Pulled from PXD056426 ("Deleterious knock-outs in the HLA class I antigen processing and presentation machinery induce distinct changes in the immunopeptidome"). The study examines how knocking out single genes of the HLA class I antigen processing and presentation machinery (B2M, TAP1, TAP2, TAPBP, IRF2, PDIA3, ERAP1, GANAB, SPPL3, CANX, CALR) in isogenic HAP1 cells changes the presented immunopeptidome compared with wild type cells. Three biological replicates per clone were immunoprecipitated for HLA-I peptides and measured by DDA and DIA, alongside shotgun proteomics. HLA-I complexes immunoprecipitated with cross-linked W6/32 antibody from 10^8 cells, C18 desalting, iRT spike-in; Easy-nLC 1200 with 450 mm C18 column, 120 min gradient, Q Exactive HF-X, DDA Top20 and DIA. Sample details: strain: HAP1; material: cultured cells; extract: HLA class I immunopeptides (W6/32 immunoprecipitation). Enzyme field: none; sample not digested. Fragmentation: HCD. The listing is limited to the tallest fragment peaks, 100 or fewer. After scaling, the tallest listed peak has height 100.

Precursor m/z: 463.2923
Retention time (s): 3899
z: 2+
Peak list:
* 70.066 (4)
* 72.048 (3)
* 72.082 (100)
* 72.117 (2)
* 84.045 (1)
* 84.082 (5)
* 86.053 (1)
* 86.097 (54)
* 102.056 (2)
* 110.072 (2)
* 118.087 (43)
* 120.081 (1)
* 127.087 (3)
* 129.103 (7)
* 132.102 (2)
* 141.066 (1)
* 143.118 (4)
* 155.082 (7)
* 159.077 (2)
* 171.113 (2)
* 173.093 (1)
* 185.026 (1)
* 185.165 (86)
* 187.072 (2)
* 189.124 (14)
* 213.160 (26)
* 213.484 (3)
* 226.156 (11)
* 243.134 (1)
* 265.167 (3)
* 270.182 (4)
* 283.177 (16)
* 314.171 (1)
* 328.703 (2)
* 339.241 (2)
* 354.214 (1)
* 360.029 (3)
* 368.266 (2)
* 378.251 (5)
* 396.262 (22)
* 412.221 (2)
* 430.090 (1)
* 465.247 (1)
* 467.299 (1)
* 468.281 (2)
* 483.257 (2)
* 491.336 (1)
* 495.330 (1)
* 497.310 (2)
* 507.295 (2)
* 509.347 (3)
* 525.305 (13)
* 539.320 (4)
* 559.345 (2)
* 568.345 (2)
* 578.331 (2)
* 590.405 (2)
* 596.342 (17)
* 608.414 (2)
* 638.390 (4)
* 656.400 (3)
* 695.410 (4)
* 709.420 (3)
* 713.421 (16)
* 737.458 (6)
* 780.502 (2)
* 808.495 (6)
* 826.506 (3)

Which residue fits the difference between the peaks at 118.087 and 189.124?
The two peaks differ by 71.037; this matches alanine (A), residue mass 71.037.

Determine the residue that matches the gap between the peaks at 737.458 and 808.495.
Delta = 71.037; match: alanine (A) (residue mass 71.037).

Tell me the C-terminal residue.
That is valine (V).

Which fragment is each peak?
70.066 imm P; 72.082 imm V; 84.045 imm E-H2O; 84.082 imm K-NH3; 86.097 imm L/I; 102.056 imm E; 118.087 y1; 127.087 internal GP-CO; 155.082 internal GP; 171.113 y2-H2O; 185.165 a2; 189.124 y2; 213.160 b2; 226.156 internal PK; 243.134 internal IE; 270.182 b3; 283.177 internal GPK; 314.171 internal IEA; 328.703 y6^2; 339.241 internal PKI; 396.262 internal LGPK; 468.281 internal PKIE; 495.330 b5; 539.320 internal PKIEA; 559.345 y5; 590.405 b6-H2O; 608.414 b6; 638.390 y6-H2O; 656.400 y6; 695.410 y7-H2O; 713.421 y7; 737.458 b7; 780.502 a8; 808.495 b8; 826.506 y8

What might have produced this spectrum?
- VLGPKIEAV (confidence 99%)

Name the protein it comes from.
Hepatoma-derived growth factor-related protein 2 (HDGFL2, Q7Z4V5), residues 550 to 558.

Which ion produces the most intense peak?
The peak at m/z 72.082 belongs to imm V, i.e. the immonium ion of valine.

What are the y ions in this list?
y1, y2, y5, y6, y7 and y8.

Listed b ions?
b2, b3, b5, b6, b7 and b8.